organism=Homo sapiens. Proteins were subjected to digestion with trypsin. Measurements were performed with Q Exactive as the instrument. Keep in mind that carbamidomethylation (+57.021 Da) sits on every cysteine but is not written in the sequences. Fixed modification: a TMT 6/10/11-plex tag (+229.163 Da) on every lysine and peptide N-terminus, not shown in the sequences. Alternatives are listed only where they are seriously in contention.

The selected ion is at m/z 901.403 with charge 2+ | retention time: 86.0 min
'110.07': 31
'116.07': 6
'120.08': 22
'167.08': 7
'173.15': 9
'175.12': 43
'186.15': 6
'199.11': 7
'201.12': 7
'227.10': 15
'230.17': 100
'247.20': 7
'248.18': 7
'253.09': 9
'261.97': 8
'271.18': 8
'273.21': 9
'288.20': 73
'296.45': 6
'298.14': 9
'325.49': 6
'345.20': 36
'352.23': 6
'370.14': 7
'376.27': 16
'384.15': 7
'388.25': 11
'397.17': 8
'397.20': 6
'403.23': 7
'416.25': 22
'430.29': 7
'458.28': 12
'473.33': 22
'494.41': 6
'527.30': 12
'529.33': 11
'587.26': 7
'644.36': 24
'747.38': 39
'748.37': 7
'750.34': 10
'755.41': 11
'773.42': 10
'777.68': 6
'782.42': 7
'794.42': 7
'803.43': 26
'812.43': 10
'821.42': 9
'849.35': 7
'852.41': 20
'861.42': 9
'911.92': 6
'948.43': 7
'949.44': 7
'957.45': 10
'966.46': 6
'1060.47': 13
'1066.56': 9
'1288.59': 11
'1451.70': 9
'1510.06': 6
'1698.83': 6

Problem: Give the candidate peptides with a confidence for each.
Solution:
1. DIS[Phospho]LDS[Phospho]ELHDLR 0.99

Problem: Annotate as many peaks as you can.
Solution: 175.12: y1 +R | 288.20: y2 +L | 403.23: y3 +D | 782.42: y6 +ELH | 345.20: b1 +D | 458.28: b2 +I | 271.18: y2-NH3 | 966.46: y8-H3PO4 | 527.30: b3-H3PO4 | 755.41: b5-H3PO4 | 430.29: a2 | 852.41: prec-H3PO4(2+) | 110.07: H immonium | 230.17: tag ion

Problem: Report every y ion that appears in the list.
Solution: y1, y2, y3 and y6.

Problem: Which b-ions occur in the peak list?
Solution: b1 and b2.